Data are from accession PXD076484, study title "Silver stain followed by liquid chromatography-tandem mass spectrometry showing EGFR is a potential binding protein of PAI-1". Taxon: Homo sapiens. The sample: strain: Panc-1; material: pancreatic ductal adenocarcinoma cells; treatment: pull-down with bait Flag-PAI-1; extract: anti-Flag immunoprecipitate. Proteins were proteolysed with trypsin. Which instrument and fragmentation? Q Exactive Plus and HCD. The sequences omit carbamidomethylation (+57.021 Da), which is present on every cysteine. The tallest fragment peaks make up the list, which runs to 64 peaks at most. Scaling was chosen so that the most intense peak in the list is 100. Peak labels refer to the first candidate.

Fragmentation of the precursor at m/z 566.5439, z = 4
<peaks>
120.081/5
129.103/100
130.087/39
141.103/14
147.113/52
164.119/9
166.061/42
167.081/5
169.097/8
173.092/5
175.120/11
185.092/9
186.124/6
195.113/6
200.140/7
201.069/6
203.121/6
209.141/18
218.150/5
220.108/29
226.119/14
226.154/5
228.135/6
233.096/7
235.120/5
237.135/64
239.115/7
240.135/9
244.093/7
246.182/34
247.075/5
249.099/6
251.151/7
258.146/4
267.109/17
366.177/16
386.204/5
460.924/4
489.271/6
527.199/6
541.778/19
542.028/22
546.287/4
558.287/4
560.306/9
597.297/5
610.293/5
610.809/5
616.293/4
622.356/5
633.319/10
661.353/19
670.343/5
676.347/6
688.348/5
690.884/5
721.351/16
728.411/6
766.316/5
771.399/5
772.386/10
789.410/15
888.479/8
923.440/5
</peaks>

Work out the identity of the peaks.
m/z 147.113: y1 +K
m/z 246.182: y2 +V
m/z 489.271: y4 +NE
m/z 560.306: y5 +A
m/z 661.353: y6 +T
m/z 789.410: y7 +Q
m/z 888.479: y8 +V
m/z 622.356: y11²⁺ +LNK
m/z 690.884: y12²⁺ +H
m/z 460.924: y12³⁺
m/z 676.347: y17³⁺
m/z 541.778: y18⁴⁺ +H
m/z 237.135: b2 +VH
m/z 366.177: b3 +E
m/z 688.348: b11²⁺
m/z 129.103: y1-H2O
m/z 130.087: y1-NH3
m/z 771.399: y7-H2O
m/z 772.386: y7-NH3
m/z 386.204: y7-H2O²⁺
m/z 209.141: a2
m/z 173.092: internal-TA
m/z 200.140: internal-LN-CO
m/z 228.135: internal-LN
m/z 239.115: internal-HE-CO
m/z 240.135: internal-EK-H2O
m/z 244.093: internal-NE
m/z 249.099: internal-HE-H2O
m/z 251.151: internal-HL
m/z 258.146: internal-EK
m/z 267.109: internal-HE
m/z 542.028: y18⁴⁺ 13C

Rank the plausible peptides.
VHEMEKEHLNKVQTANEVK
How sure: 0.99